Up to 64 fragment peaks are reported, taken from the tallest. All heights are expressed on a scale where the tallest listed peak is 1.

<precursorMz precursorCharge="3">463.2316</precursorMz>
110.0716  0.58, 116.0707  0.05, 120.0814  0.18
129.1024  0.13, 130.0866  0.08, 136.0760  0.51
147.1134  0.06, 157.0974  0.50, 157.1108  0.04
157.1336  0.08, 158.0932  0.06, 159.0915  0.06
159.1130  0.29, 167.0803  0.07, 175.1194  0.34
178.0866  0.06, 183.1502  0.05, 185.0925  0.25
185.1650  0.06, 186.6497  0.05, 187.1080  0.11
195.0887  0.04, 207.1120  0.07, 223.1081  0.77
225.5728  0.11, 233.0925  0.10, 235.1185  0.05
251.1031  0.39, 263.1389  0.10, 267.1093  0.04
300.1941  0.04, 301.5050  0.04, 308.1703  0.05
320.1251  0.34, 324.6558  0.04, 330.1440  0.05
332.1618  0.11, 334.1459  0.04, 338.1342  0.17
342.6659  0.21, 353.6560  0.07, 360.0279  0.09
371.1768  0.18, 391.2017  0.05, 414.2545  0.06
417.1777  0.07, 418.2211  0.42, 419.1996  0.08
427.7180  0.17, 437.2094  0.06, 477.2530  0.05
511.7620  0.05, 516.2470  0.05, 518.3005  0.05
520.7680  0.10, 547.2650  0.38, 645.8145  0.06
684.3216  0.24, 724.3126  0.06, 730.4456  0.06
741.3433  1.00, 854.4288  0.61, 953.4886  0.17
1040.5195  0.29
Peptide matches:
  PSYSVLGHEGWR (confidence 99%)
PTMs: none; Chemical formula: C63H90N18O18; Precursor mass error: +3.5 ppm; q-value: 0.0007; Precursor neutral mass: 1386.673 Da; Residues the ladder does not order: G10-W11
Marked peaks: 110.0716 imm H, 136.0760 imm Y, 157.0974 a2, 158.0932 y1-NH3, 159.0915 imm W, 159.1130 int. SV-CO, 167.0803 b2-H2O, 175.1194 y1, 185.0925 b2, 187.1080 int. SV, 195.0887 int. GH, 223.1081 int. SY-CO, 233.0925 int. SY-H2O, 251.1031 int. SY, 267.1093 int. HE, 300.1941 int. SVL, 308.1703 int. LGH, 320.1251 int. SYS-H2O, 330.1440 b3-H2O, 338.1342 int. SYS, 342.6659 y5++, 371.1768 y6++, 417.1777 b4-H2O, 418.2211 y3, 419.1996 y7-NH3++, 427.7180 y7++, 477.2530 y8++, 511.7620 y9-H2O++, 516.2470 b5-H2O, 520.7680 y9++, 547.2650 y4, 645.8145 y11++, 684.3216 y5, 724.3126 y6-NH3, 741.3433 y6, 854.4288 y7, 953.4886 y8, 1040.5195 y9

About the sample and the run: Species sampled: Streptomyces peucetius subsp. caesius. Protease: trypsin. The measurements used Q Exactive HF as the mass spectrometer and HCD for fragmentation.